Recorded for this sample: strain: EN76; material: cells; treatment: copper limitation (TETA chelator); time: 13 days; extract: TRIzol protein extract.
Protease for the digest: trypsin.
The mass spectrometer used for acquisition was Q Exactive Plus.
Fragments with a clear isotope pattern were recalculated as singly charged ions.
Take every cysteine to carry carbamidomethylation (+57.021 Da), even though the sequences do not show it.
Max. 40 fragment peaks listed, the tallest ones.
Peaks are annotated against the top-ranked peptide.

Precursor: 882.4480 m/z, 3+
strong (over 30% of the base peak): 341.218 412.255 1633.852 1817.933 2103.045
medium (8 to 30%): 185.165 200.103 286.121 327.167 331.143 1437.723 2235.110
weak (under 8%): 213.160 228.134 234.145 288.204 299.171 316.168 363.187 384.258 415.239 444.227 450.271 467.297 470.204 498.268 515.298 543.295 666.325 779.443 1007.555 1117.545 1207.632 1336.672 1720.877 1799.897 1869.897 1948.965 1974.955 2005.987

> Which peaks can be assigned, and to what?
[(234.145, "y2"), (363.187, "y3"), (779.443, "y6"), (1007.555, "y8"), (1207.632, "y10"), (1336.672, "y11"), (1437.723, "y12"), (1633.852, "y14"), (1720.877, "y15"), (1817.933, "y16"), (1948.965, "y17"), (2005.987, "y18"), (2103.045, "y19"), (1117.545, "y20^2"), (213.160, "b2"), (341.218, "b3"), (412.255, "b4"), (543.295, "b5"), (185.165, "a2"), (384.258, "a4"), (515.298, "a5"), (200.103, "internal QA"), (228.134, "internal VQ"), (286.121, "internal MPG"), (299.171, "internal VQA"), (331.143, "internal QAM"), (470.204, "internal PGMPS")]

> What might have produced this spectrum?
LVQAMPGMPSPVTEAEVERFLESK
Estimated confidence: 99%
Close rivals: none close

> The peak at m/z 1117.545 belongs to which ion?
m/z 1117.545 represents y20^2, namely the last 20 residues (MPGMPSPVTEAEVERFLESK), charge 2+.